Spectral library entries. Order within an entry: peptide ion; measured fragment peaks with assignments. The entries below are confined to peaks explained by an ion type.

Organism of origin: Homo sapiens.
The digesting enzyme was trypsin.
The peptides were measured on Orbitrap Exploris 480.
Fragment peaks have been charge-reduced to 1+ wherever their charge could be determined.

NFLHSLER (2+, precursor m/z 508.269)
110.071 / 242 imm. H
112.087 / 13 imm. R-NH3
120.081 / 224 imm. F
158.092 / 18 y1-NH3
173.128 / 25 int. SL-CO
175.119 / 164 y1
201.123 / 15 int. SL
223.155 / 22 int. LH-CO
225.098 / 36 int. HS
234.124 / 508 a2
245.092 / 32 b2-NH3
251.150 / 61 int. LH
262.119 / 223 b2
287.135 / 21 y2-NH3
304.161 / 25 y2
338.183 / 20 int. LHS
348.179 / 13 b6-NH3++
357.193 / 27 b3-H2O
358.176 / 18 b3-NH3
375.203 / 73 b3
417.246 / 67 y3
442.239 / 11 y7-H2O++
467.226 / 21 int. HSLE
484.262 / 11 a4
486.269 / 15 y4-H2O
487.249 / 13 y4-NH3
504.278 / 429 y4
512.261 / 12 b4
623.326 / 126 y5-H2O
624.311 / 49 y5-NH3
641.337 / 1000 y5
736.409 / 42 y6-H2O
737.398 / 20 y6-NH3
754.421 / 523 y6
901.488 / 75 y7
1015.531 / 86 parent
Confidence in the match: high

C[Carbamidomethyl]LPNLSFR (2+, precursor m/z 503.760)
120.081 / 38 imm. F
133.043 / 79 a1
158.092 / 10 y1-NH3
173.128 / 44 int. LS-CO
175.119 / 61 y1
183.113 / 42 int. LS-H2O
201.123 / 10 int. LS
212.103 / 70 int. PN
246.127 / 618 a2
274.121 / 47 b2
305.160 / 10 y2-NH3
322.187 / 21 y2
325.187 / 29 int. LPN
409.219 / 39 y3
412.218 / 10 int. PNLS
522.303 / 60 y4
619.321 / 22 y5-NH3
636.345 / 114 y5
715.388 / 12 y6-H2O
716.372 / 74 y6-NH3
733.398 / 1000 y6
846.482 / 12 y7
Confidence in the match: high